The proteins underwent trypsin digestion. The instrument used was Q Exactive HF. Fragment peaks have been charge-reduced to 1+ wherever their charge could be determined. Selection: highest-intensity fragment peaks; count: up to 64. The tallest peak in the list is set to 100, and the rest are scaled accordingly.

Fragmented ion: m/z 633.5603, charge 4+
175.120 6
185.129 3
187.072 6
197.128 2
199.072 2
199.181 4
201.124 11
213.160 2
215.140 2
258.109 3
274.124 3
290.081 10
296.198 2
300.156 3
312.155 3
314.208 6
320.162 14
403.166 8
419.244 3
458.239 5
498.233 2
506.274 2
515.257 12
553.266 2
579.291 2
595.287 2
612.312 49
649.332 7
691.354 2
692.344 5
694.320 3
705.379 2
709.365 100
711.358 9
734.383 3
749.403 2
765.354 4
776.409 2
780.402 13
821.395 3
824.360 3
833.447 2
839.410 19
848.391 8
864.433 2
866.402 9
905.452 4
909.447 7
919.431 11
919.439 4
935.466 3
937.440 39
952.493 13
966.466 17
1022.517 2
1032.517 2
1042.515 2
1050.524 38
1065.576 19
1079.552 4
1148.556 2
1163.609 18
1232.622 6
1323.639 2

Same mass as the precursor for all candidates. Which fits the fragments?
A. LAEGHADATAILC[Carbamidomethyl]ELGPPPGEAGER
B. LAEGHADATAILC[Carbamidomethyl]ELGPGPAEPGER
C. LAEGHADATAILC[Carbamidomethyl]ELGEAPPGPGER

Selected: C, LAEGHADATAILC[Carbamidomethyl]ELGEAPPGPGER. Matched ions (b and y): 13 for A, 14 for B and 18 for C.

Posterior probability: 99%
Assignments:
- 175.120: y1
- 185.129: b2
- 187.072: internal EG
- 258.109: internal AEG
- 274.124: internal LC[Carbamidomethyl]
- 290.081: internal C[Carbamidomethyl]E
- 300.156: internal ELG
- 403.166: internal LC[Carbamidomethyl]E
- 458.239: y4
- 498.233: y5-NH3
- 515.257: y5
- 579.291: b6
- 595.287: y6-NH3
- 612.312: y6
- 691.354: y7-H2O
- 692.344: y7-NH3
- 694.320: b7
- 709.365: y7
- 765.354: b8
- 780.402: y8
- 848.391: b9-H2O
- 866.402: b9
- 909.447: y9
- 919.431: b10-H2O
- 937.440: b10
- 966.466: y10
- 1032.517: b11-H2O
- 1050.524: b11
- 1079.552: y11
- 1163.609: b12
- 1323.639: b13